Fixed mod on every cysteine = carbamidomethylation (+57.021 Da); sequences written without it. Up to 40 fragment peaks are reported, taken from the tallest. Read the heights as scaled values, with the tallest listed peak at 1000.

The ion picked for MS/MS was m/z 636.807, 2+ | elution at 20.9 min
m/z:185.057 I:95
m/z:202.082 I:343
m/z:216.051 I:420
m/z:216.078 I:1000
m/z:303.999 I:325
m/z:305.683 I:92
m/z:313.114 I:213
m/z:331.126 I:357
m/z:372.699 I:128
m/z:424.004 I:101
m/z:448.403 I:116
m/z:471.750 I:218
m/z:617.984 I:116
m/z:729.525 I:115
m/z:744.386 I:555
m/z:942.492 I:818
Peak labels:
y7 744.386
y7^2 372.699
y9 942.492
y9^2 471.750
b2 202.082
b3 331.126
b2-NH3 185.057
b3-H2O 313.114
Matches: {"NSEPTPSNAEVK": "probable, 90%"}
Theoretical neutral mass: 1271.5994 Da
Intensity explained: 54%
Backbone bonds with an ion: 3 of 11
Taxon: Danio rerio
Observed mass: 1271.599 Da

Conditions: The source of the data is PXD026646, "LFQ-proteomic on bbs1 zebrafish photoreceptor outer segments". The biological source of the sample is Danio rerio. Sample details: material: photoreceptor outer segments (retina); genotype: wild type sibling; time: adult, 5 months; extract: sucrose gradient enriched outer segments. Digested with trypsin. Measured on Q Exactive HF (HCD).